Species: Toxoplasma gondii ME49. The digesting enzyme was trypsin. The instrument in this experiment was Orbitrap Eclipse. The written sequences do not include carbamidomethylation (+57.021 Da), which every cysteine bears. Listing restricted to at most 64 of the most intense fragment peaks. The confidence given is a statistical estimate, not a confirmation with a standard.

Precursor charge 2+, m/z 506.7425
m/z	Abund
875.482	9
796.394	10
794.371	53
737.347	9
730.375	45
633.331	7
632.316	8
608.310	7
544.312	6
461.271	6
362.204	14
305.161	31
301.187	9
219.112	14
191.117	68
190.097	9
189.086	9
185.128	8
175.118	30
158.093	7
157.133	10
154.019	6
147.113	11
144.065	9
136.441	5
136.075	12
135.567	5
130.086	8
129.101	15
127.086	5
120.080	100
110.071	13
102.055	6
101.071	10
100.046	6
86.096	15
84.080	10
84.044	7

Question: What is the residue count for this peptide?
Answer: 9 residues in total.

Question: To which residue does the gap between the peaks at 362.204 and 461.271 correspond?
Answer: The spacing comes out at 99.067. That corresponds to valine (V), residue mass 99.068.

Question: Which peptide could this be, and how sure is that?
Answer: AFGEM[Oxidation]VSQK
Match confidence: 99%

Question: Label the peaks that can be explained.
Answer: {"F immonium": 120.080, "a2": 191.117, "y7": 794.371, "y7-CH4SO": 730.375, "y1-H2O": 129.101, "y3": 362.204, "b2": 219.112, "y1": 147.113, "K-NH3 immonium": 84.080, "Q immonium": 101.071, "y6": 737.347, "y1-NH3": 130.086, "y5": 608.310, "E-H2O immonium": 84.044, "y5-CH4SO": 544.312, "y4": 461.271, "E immonium": 102.055}

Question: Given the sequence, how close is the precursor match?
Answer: Compared with the calculated m/z (506.7420), the error amounts to +0.9 ppm.

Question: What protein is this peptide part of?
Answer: MAG1 (MAG1, S8F4K6), residues 313 to 321.

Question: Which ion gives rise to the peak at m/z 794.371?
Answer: It is y7 at m/z 794.371: the last 7 residues (GEMVSQK), charge 1+.

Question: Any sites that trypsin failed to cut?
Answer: None present.